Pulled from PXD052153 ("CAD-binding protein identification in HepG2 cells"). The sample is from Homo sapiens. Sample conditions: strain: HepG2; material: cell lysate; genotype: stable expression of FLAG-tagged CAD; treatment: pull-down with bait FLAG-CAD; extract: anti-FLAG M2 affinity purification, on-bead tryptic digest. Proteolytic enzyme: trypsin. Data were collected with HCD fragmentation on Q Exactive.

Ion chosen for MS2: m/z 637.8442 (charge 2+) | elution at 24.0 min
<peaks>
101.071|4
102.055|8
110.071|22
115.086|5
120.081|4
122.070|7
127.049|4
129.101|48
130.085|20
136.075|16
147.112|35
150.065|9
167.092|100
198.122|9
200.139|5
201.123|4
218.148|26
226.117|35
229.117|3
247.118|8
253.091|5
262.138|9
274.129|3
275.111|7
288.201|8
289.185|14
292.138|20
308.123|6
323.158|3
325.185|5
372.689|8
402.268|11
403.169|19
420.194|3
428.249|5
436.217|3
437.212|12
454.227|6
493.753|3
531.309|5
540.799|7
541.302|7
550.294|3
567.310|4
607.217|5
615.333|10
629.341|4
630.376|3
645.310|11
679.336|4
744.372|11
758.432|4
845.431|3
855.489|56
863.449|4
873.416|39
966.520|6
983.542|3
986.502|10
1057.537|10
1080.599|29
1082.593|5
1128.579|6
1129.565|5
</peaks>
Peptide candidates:
#1 H[Carbamidomethyl]PQPGAVELAAK (confidence 0.75)
#2 [Carbamidomethyl]-HPQPGAVELAAK (confidence 0.10)
Source protein: Multifunctional protein CAD (CAD, P27708) | Residues: 2025-2036 | Taxon: Homo sapiens | Precursor neutral mass: 1273.674 Da
Interpreted peaks, taking the likeliest candidate: 147.112 is y1; 218.148 is y2; 289.185 is y3; 402.268 is y4; 531.309 is y5; 630.376 is y6; 758.432 is y8; 855.489 is y9; 428.249 is y9++; 983.542 is y10; 1080.599 is y11; 540.799 is y11++; 292.138 is b2; 420.194 is b3; 645.310 is b6; 323.158 is b6++; 744.372 is b7; 372.689 is b7++; 873.416 is b8; 437.212 is b8++; 986.502 is b9; 493.753 is b9++; 1057.537 is b10; 1128.579 is b11; 129.101 is y1-H2O; 130.085 is y1-NH3; 200.139 is y2-H2O; 201.123 is y2-NH3; 966.520 is y10-NH3; 274.129 is b2-H2O; 403.169 is b3-NH3; 167.092 is a1; 198.122 is internal PQ-CO; 226.117 is internal PQ; 229.117 is internal VE; 325.185 is internal PGAV; 454.227 is internal PGAVE; 550.294 is internal PQPGAV; 567.310 is internal PGAVEL; 101.071 is Q immonium; 102.055 is E immonium; 110.071 is H immonium; 541.302 is y11++ 13C